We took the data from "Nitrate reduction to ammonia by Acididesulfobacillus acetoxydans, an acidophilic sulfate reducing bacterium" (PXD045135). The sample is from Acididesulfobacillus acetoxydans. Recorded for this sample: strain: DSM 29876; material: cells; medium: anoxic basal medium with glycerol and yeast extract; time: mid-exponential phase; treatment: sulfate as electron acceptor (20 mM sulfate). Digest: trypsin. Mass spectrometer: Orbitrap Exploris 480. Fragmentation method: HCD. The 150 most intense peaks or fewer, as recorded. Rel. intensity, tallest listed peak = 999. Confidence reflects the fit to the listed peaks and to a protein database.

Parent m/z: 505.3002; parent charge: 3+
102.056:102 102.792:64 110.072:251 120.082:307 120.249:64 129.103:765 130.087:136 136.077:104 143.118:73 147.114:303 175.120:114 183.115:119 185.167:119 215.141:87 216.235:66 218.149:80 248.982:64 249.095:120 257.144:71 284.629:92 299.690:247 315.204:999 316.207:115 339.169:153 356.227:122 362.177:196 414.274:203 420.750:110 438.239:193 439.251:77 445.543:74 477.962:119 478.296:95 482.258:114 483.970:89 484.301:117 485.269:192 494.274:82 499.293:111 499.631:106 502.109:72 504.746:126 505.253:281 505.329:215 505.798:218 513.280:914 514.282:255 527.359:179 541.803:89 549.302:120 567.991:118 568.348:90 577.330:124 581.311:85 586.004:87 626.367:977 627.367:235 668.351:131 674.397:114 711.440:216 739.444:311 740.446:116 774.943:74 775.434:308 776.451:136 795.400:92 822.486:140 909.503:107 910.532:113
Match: LRQDILTM[Oxidation]LVPAK
Match confidence: firm
Formula: C67H120N18O19S
Monoisotopic mass: 1512.8698 Da
Precursor mass error: +5.9 ppm
Matched intensity: 60%
Bond coverage: 9 of 12
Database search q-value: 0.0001
Protein: 1-deoxy-D-xylulose-5-phosphate synthase (DEACI_0331, A0A8S0WKY8)
Organism: Acididesulfobacillus acetoxydans
Stretches of unproven order: L1-D4
Labelled peaks: y1 = 147.114 | y2 = 218.149 | y3 = 315.204 | y4 = 414.274 | y5 = 527.359 | y6 = 674.397 | y7 = 775.434 | b4 = 513.280 | b4++ = 257.144 | b5 = 626.367 | b6 = 739.444 | b7++ = 420.750 | b8++ = 494.274 | y1-H2O = 129.103 | y1-NH3 = 130.087 | y7-CH4SO = 711.440 | b7-H2O = 822.486 | b8-H2O++ = 485.269 | b9-H2O++ = 541.803 | prec-CH4SO+++ = 483.970 | prec-H2O+++ = 499.293 | LT internal = 215.141 | LTM[Oxidation] internal = 362.177 | y3 iso1 = 316.207 | prec-CH4SO+++ iso1 = 484.301 | prec-H2O+++ iso1 = 499.631 | b4 iso1 = 514.282 | b5 iso1 = 627.367 | b6 iso1 = 740.446